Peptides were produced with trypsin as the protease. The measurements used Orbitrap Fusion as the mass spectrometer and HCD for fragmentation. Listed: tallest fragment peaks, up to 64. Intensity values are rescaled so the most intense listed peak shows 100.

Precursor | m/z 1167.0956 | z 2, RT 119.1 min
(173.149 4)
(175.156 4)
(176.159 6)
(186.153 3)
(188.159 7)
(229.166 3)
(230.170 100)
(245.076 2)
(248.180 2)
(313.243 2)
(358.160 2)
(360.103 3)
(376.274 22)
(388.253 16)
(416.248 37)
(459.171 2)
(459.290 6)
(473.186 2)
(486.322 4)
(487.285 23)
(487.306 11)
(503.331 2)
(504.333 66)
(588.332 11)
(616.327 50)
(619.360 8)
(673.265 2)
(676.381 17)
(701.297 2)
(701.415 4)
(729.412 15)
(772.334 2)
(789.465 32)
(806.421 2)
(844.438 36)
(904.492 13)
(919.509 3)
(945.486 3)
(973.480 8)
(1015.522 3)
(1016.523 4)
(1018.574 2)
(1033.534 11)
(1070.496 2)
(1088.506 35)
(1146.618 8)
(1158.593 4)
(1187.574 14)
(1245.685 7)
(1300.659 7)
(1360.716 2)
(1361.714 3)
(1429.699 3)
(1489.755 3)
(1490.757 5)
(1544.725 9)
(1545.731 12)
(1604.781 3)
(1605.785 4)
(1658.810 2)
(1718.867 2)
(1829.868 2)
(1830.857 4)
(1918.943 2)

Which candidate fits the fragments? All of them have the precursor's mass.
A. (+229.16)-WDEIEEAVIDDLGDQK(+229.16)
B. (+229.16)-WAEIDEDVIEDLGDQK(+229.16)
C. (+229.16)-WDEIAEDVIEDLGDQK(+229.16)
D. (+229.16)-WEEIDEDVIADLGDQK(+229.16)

B - (+229.16)-WAEIDEDVIEDLGDQK(+229.16). The matched b and y ions number 10 for A, 24 for B, 20 for C and 10 for D.

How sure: 99%
Fragment matches:
376.274,y1
504.333,y2
619.360,y3
676.381,y4
789.465,y5
904.492,y6
1033.534,y7
1146.618,y8
1245.685,y9
1360.716,y10
1489.755,y11
1604.781,y12
416.248,b1
487.285,b2
616.327,b3
729.412,b4
844.438,b5
973.480,b6
1088.506,b7
1187.574,b8
1300.659,b9
1429.699,b10
1544.725,b11
1829.868,b14
486.322,y2-H2O
487.306,y2-NH3
1015.522,y7-H2O
1070.496,b7-H2O
388.253,a1
459.290,a2
588.332,a3
701.415,a4
945.486,a6
1158.593,p-NH3^2
245.076,internal DE
358.160,internal EID
360.103,internal DED
459.171,internal DEDV
473.186,internal IDED
230.170,whole tag
1361.714,y10+i
1490.757,y11+i
1545.731,b11+i
1605.785,y12+i
1830.857,b14+i